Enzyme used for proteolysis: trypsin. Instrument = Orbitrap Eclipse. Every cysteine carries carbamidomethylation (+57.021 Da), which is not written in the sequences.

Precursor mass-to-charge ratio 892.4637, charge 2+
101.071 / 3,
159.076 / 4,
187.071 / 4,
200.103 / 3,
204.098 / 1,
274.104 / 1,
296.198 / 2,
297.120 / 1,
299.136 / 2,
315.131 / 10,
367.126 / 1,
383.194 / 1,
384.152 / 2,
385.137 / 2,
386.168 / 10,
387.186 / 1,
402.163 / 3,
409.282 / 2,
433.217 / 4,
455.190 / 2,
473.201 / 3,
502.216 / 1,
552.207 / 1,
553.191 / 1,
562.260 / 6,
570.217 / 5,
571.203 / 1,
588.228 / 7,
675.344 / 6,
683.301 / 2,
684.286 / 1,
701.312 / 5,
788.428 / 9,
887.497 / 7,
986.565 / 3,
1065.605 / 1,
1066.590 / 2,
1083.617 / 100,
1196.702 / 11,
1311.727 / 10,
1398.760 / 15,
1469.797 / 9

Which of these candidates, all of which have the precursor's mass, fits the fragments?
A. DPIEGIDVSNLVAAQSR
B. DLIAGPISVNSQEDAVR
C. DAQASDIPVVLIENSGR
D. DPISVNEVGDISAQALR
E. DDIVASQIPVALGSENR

It's C: DAQASDIPVVLIENSGR. In terms of matched b and y ions, the counts are 0 for A, 0 for B, 17 for C, 0 for D and 2 for E.

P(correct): 99%
Ions assigned: 101.071 imm(Q) | 159.076 a2+ | 187.071 b2+ | 200.103 int(AQ) | 274.104 int(ASD) | 296.198 int(PVV) | 297.120 b3-H2O+ | 315.131 b3+ | 386.168 b4+ | 387.186 int(ASDI) | 402.163 int(QASD) | 409.282 int(IPVV) | 433.217 y4+ | 455.190 b5-H2O+ | 473.201 b5+ | 562.260 y5+ | 570.217 b6-H2O+ | 571.203 b6-NH3+ | 588.228 b6+ | 675.344 y6+ | 683.301 b7-H2O+ | 684.286 b7-NH3+ | 701.312 b7+ | 788.428 y7+ | 887.497 y8+ | 986.565 y9+ | 1065.605 y10-H2O+ | 1066.590 y10-NH3+ | 1083.617 y10+ | 1196.702 y11+ | 1311.727 y12+ | 1398.760 y13+ | 1469.797 y14+